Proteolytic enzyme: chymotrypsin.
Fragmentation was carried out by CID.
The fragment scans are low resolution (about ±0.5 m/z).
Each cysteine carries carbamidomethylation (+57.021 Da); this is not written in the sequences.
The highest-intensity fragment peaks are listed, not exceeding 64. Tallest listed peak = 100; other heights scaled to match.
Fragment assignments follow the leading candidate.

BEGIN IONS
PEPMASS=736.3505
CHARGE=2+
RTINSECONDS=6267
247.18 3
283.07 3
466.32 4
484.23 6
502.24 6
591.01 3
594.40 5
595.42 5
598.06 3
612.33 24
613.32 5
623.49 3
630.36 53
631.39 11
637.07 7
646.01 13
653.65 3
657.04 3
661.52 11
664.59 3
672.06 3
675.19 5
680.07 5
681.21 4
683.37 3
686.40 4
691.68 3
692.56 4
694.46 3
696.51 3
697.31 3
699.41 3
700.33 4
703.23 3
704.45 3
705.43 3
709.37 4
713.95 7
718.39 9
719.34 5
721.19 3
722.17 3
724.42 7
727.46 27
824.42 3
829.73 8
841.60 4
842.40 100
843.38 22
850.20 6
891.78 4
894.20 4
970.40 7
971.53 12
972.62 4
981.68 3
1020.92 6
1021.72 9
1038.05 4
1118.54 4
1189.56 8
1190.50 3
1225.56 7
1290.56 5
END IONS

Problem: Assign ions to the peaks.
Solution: 283.07 y2 +TY, 842.40 y7, 970.40 y8 +Q, 502.24 b5, 630.36 b6 +Q, 971.53 b9 +PED, 1118.54 b10 +F, 1189.56 b11 +A, 1290.56 b12 +T, 824.42 y7-H2O, 612.33 b6-H2O, 709.37 b7-H2O, 699.41 a7, 631.39 b6 isotope, 843.38 y7 isotope, 972.62 b9 isotope, 1190.50 b11 isotope

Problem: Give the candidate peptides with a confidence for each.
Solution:
1) TISSLQPEDFATY 0.99

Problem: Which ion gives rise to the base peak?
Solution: m/z 842.40 = y7; the last 7 residues (PEDFATY), charge 1+.

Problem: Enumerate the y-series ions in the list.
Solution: y2, y7 and y8.